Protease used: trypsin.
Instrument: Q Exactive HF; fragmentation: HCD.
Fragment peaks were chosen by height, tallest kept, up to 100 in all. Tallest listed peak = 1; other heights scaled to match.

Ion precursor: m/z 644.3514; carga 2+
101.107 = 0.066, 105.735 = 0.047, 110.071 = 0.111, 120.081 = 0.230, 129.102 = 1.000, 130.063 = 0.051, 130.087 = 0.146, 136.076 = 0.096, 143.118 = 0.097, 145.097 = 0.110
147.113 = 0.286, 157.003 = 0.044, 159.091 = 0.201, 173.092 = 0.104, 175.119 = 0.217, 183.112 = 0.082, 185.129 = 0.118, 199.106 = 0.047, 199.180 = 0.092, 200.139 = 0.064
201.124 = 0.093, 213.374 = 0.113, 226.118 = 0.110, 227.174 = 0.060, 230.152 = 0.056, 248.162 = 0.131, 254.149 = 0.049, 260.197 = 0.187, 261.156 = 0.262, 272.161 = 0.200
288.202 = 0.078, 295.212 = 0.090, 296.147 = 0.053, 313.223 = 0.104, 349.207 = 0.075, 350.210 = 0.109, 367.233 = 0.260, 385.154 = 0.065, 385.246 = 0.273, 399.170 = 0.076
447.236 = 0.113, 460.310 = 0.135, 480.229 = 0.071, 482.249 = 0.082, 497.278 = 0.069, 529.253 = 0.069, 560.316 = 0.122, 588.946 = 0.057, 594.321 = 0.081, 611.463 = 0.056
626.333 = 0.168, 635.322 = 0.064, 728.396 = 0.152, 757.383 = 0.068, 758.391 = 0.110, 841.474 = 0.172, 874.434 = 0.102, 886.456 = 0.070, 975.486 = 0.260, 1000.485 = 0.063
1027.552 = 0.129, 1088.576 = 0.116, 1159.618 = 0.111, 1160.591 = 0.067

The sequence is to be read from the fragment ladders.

Neutral mass 1286.688 Da (precursor m/z 644.3514, 2+).

y series, read from the C-terminus, beginning at water plus a proton (19.018):
y1 147.113: +128.095 = K
y2 261.156: +114.043 = N
y3 447.236: +186.080 = W
y4 560.316: +113.080 = L/I
y? 874.434: +314.118 = a gap consistent with Q + W
y? 975.486: +101.052 = T
y? 1088.576: +113.090 = L/I
y? 1159.618: +71.042 = A
Step from the final y ion to the whole peptide (MH+): 128.08 = K

Here is the b series, read from the N-terminus and starting from a proton (1.007):
b2 200.139: +199.132 = a gap consistent with A + K
b3 313.223: +113.084 = L/I
b? 728.396: +415.173 = a gap that this step does not resolve
b? 841.474: +113.078 = L/I
b? 1027.552: +186.078 = W
From the end of the b ladder to the whole peptide (MH+, less water): 242.13 = a gap consistent with E + L/I, or K + N

The steps fix KALT[314.118 Da]LWNK, where a mass stands for residues that they leave open. Mass does not tell L from I, so L stands for either.

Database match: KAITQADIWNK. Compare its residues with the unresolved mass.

314.118 Da is QAD, whose residues add up to 314.123.
Its calculated mass is 1286.698 Da, and the precursor gives 1286.688.

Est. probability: 90%
Peaks accounted for: 147.11 [y1]; 261.16 [y2]; 447.24 [y3]; 560.32 [y4]; 874.43 [y7]; 975.49 [y8]; 1088.58 [y9]; 1159.62 [y10]; 200.14 [b2]; 313.22 [b3]; 728.40 [b7]; 841.47 [b8]; 1027.55 [b9]; 129.10 [y1-18]; 130.09 [y1-17]; 183.11 [b2-17]; 295.21 [b3-18]; 101.11 [a1]; 159.09 [W immonium]